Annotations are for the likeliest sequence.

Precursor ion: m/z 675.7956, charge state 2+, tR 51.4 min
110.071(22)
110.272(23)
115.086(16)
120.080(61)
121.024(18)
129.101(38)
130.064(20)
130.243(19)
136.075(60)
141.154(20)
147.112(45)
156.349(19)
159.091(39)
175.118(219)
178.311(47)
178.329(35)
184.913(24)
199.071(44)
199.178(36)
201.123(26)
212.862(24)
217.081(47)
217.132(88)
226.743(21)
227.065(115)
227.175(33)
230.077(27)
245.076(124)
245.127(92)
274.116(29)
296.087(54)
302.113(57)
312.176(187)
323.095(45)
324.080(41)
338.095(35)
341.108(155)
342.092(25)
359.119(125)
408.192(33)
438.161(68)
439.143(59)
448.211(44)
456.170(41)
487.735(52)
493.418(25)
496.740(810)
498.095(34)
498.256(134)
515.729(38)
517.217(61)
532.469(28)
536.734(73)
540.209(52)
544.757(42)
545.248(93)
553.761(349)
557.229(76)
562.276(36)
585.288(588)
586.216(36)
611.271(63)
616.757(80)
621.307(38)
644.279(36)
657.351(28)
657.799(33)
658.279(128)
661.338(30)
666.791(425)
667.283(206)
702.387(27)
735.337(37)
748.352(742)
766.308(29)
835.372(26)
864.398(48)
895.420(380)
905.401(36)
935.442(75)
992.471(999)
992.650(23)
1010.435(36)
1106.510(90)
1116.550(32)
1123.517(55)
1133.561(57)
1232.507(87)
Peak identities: 175.118 is y1 | 312.176 is y2 | 498.256 is y3 | 585.288 is y4 | 748.352 is y5 | 895.420 is y6 | 448.211 is y6^2 | 992.471 is y7 | 496.740 is y7^2 | 1106.510 is y8 | 553.761 is y8^2 | 611.271 is y9^2 | 245.076 is b2 | 359.119 is b3 | 456.170 is b4 | 766.308 is b6 | 487.735 is y7-18^2 | 544.757 is y8-18^2 | 545.248 is y8-17^2 | 227.065 is b2-18 | 341.108 is b3-18 | 342.092 is b3-17 | 438.161 is b4-18 | 439.143 is b4-17 | 586.216 is b5-17 | 217.081 is a2 | 666.791 is p-18^2 | 667.283 is p-17^2 | 217.132 is int PF-28 | 230.077 is int DN | 245.127 is int PF | 274.116 is int SW | 408.192 is int PFY | 110.071 is immonium H | 120.080 is immonium F | 136.075 is immonium Y | 159.091 is immonium W
First choice: EDNPFYSWHR, probability 0.99
Formula: C62H79N17O18 | Calculated mass: 1349.5789 Da | Matched intensity: 76% | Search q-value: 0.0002 | Measured neutral mass: 1349.577 Da | Residues the ladder does not order: none

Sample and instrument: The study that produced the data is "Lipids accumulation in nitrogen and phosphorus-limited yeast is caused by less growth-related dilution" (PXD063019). Species listed for the study: Yarrowia lipolytica and Rhodotorula toruloides. Sample details: strain: IFO0880; material: cells; method: label-free data-dependent acquisition, Orbitrap Fusion Lumos. Digestion protease: trypsin. Fragmentation used: HCD.